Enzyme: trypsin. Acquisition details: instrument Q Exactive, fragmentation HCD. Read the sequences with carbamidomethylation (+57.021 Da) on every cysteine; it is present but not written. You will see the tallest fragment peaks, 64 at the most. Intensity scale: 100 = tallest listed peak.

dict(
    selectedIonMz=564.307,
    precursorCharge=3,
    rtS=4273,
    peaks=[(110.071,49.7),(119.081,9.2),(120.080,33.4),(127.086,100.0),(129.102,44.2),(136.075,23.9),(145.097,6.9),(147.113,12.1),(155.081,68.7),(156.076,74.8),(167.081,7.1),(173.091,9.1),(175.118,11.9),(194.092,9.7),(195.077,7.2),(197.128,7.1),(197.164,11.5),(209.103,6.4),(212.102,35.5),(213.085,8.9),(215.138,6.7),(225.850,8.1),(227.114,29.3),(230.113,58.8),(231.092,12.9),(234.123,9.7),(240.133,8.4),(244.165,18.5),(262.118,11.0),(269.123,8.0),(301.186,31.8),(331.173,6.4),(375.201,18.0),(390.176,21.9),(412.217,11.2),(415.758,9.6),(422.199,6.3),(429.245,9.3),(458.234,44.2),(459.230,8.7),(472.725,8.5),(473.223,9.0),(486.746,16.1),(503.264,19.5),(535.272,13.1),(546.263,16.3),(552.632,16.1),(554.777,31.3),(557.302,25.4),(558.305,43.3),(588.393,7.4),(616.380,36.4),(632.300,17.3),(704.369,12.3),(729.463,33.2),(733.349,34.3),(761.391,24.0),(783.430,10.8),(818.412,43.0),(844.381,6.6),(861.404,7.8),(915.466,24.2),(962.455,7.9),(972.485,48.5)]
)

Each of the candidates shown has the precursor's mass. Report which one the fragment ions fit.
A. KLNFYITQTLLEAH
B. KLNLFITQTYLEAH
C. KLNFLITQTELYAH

The answer is KLNFLITQTELYAH, option C. Matched fragment ions of the b and y series: 2 for A, 9 for B and 11 for C.

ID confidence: high
Identified fragments: y1 = 156.076, immonium H = 110.071, parent-H2O^3 = 558.305, b5 = 616.380, y6 = 733.349, immonium F = 120.080, b6 = 729.463, y2 = 227.114, immonium Y = 136.075, y3 = 390.176, y4 = 503.264, LNF internal = 375.201, y5 = 632.300, b7^2 = 415.758, y8-NH3^2 = 473.223, y8-H2O^2 = 472.725, y8 = 962.455, y7 = 861.404, y7-NH3 = 844.381, y2-H2O = 209.103, y7-H2O^2 = 422.199